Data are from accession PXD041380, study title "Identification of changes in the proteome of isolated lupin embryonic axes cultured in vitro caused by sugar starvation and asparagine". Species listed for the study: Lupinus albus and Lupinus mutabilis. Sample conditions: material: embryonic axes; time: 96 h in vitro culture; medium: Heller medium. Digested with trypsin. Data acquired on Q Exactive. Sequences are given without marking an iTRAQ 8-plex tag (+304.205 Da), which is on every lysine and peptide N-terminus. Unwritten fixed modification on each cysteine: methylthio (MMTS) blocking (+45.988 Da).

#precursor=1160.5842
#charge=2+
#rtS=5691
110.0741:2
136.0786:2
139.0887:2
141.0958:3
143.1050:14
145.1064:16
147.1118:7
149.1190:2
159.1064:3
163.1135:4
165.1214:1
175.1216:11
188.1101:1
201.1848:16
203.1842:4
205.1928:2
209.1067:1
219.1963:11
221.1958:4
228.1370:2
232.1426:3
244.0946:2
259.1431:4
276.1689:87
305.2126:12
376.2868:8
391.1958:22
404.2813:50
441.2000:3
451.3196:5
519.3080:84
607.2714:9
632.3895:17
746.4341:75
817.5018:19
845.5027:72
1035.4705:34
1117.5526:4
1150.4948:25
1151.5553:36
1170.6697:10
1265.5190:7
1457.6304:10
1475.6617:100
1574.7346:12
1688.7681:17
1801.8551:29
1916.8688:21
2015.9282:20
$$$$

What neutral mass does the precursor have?
2319.154 Da = 2 × (m/z − 1.00728).

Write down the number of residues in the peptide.
Number of residues: 18.

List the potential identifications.
VDLNVPLDDNSNITDDTR (confidence 99%)

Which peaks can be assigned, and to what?
175.1216 (y1); 276.1689 (y2); 391.1958 (y3); 607.2714 (y5); 1035.4705 (y9); 1150.4948 (y10); 1265.5190 (y11); 1475.6617 (y13); 1574.7346 (y14); 1688.7681 (y15); 1801.8551 (y16); 1916.8688 (y17); 404.2813 (b1); 519.3080 (b2); 632.3895 (b3); 746.4341 (b4); 845.5027 (b5); 1170.6697 (b8); 259.1431 (y2-NH3); 1457.6304 (y13-H2O); 376.2868 (a1); 441.2000 (int PLDD); 305.2126 (tag ion)

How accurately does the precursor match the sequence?
Compared with the calculated m/z (1160.5821), the error amounts to +1.8 ppm.

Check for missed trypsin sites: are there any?
It has none.